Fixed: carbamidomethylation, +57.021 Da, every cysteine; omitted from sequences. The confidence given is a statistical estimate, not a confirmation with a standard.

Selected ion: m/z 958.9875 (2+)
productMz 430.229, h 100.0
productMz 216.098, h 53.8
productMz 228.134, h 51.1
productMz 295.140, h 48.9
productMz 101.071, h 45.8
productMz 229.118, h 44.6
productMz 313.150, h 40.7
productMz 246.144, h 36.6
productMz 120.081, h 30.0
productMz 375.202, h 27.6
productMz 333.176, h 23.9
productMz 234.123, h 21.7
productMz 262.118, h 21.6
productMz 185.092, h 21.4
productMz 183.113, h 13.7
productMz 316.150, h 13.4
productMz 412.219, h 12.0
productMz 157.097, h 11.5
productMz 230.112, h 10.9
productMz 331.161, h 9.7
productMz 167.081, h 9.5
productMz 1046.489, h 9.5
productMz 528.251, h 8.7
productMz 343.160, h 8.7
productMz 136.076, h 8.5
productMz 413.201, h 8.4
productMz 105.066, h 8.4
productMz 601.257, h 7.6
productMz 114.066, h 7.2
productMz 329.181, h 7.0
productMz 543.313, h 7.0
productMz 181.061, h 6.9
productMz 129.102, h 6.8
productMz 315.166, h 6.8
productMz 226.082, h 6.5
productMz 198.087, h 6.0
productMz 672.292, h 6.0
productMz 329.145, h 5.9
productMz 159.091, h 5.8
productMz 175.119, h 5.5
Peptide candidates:
1) NFLAGSQDNVISQIPSQV - 90%
Modified residues: none; Molecular formula: C83H133N23O29; Theoretical neutral mass: 1915.9640 Da; Error: -1.8 ppm; Share of listed intensity explained: 85%; Measured neutral mass: 1915.960 Da; Peptide ends: one end was not made by the enzyme; Residues the ladder does not order: N1-F2, A4-V10, I11-Q13, Q17-V18
Fragment annotation: 246.144 (y2), 333.176 (y3), 430.229 (y4), 543.313 (y5), 262.118 (b2), 375.202 (b3), 1046.489 (b10), 228.134 (y2-H2O), 229.118 (y2-NH3), 315.166 (y3-H2O), 316.150 (y3-NH3), 412.219 (y4-H2O), 413.201 (y4-NH3), 234.123 (a2), 157.097 (internal-PS-CO), 167.081 (internal-PS-H2O), 185.092 (internal-PS), 198.087 (internal-SQ-H2O), 216.098 (internal-SQ), 295.140 (internal-PSQ-H2O), 313.150 (internal-PSQ), 329.145 (internal-DNV), 329.181 (internal-ISQ), 101.071 (Imm-Q), 120.081 (Imm-F)

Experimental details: The protease here was trypsin.